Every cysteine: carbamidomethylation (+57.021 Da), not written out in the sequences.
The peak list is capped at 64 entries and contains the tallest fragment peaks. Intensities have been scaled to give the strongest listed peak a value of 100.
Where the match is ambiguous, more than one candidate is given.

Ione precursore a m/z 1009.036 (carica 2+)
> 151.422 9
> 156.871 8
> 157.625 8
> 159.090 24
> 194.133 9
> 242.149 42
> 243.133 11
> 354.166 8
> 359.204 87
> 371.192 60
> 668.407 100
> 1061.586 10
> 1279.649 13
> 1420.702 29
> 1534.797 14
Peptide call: IQEILEDDFFVPVIPSR
Certainty: 90%
Elemental formula: C94H145N21O28
Bonds covered: 5 of 16
Source protein: Uterine Lumin Expressed/locailized (ule-3, Q18947)
Position in protein: 192-208
Protein's organism: Caenorhabditis elegans
Measured neutral mass: 2016.057 Da
Assignments: [(359.204, "y3"), (668.407, "y6"), (1420.702, "y12"), (242.149, "b2"), (371.192, "b3"), (354.166, "b3-NH3"), (243.133, "internal EI")]

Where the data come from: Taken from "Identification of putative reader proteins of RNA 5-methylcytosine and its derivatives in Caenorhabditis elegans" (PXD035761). organism=Caenorhabditis elegans. Recorded for this sample: material: whole worm lysate, RNA bait pulldown; time: gravid adult; medium: NGM plates with E. coli HB101. The digestion used trypsin. Measurements were performed with Q Exactive as the instrument. Multiply charged fragments may be listed at their singly charged m/z, since the data were charge-deconvoluted.